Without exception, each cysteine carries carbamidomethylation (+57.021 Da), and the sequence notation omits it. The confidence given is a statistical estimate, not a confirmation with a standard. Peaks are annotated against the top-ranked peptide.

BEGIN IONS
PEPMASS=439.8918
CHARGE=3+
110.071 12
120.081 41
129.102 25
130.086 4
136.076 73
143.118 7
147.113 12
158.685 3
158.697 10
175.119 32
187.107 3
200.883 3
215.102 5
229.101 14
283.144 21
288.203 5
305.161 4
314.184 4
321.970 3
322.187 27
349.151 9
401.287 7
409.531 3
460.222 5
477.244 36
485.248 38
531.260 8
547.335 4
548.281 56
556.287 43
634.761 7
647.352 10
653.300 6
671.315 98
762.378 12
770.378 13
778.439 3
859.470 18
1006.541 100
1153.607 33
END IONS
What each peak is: 175.119 y1 +R, 322.187 y2 +F, 485.248 y3 +Y, 556.287 y4 +A, 671.315 y5 +D, 770.378 y6 +V, 314.184 b3 +KAN, 477.244 b4 +Y, 548.281 b5 +A, 647.352 b6 +V, 762.378 b7 +D, 305.161 y2-NH3, 653.300 y5-H2O, 460.222 b4-NH3, 531.260 b5-NH3, 187.107 internal-VD-CO, 215.102 internal-VD, 349.151 internal-ANY, 120.081 imm F, 136.076 imm Y
Suggested sequence: KANYAVDAYFR
Match probability: 0.99
Mods: none
Chemical formula: C61H88N16O17
Calculated monoisotopic mass: 1316.6513 Da
Cleavages seen: 8 of 10
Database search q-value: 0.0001
Observed mass: 1316.654 Da
Residues whose order the peaks leave open: K1-N3

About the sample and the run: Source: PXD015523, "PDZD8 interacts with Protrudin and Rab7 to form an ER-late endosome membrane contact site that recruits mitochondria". Sample source (organism): Homo sapiens. The sample: strain: HCT116; material: cells; treatment: DSP crosslinking; extract: immunoprecipitation, on-bead tryptic digest. The sample was digested using trypsin. The measurements were made on Q Exactive Plus. Processing: isotope clusters collapsed and converted to charge 1; other peaks left as measured.